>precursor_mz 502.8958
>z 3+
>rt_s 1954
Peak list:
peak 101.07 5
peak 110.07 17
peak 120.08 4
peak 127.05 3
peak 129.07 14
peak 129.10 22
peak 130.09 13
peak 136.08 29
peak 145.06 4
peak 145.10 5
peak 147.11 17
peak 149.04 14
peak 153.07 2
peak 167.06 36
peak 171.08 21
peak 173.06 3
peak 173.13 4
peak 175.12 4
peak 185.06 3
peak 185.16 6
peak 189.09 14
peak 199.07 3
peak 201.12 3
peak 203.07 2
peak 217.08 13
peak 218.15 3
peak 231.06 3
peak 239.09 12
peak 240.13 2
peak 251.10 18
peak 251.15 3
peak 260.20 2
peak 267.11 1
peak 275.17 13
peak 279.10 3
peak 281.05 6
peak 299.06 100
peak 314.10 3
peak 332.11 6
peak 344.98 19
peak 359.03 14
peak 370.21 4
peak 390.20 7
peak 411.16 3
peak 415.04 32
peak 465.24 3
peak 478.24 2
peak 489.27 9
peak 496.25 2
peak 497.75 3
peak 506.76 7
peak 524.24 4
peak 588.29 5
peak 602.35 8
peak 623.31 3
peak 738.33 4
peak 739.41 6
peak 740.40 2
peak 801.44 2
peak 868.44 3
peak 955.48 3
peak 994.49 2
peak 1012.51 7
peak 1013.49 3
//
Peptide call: TDDYGSEHLVDGAK, probability 0.99
Modifications: none; Monoisotopic mass: 1505.6634 Da; Precursor error: +1.4 ppm; Protein match: Carbonic anhydrase (CA1, A0A8D0JYP3); Residues: 107-120; Taxon: Sus scrofa; Measured neutral mass: 1505.666 Da; Stretches of unproven order: T1-D2
Annotated peaks:
ion	m/z
imm. H	110.07
y1-18	129.10
y1-17	130.09
imm. Y	136.08
y1	147.11
a2	189.09
b2-18	199.07
y2-17	201.12
b2	217.08
y2	218.15
y3	275.17
b3-18	314.10
b3	332.11
y7^2	370.21
y4	390.20
int(GSEH)	411.16
int(HLVD)	465.24
y9^2	478.24
y5	489.27
y10-18^2	497.75
y10^2	506.76
y11^2	588.29
y6	602.35
y7	739.41
y8	868.44
y9	955.48
y10-18	994.49
y10	1012.51

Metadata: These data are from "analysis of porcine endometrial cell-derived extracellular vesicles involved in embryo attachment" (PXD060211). Source organism: Sus scrofa domesticus. Recorded for this sample: strain: primary endometrial cells; material: extracellular vesicles from cell culture medium; medium: DMEM without fetal bovine serum. Proteolysis: trypsin. Spectra were acquired on Q Exactive.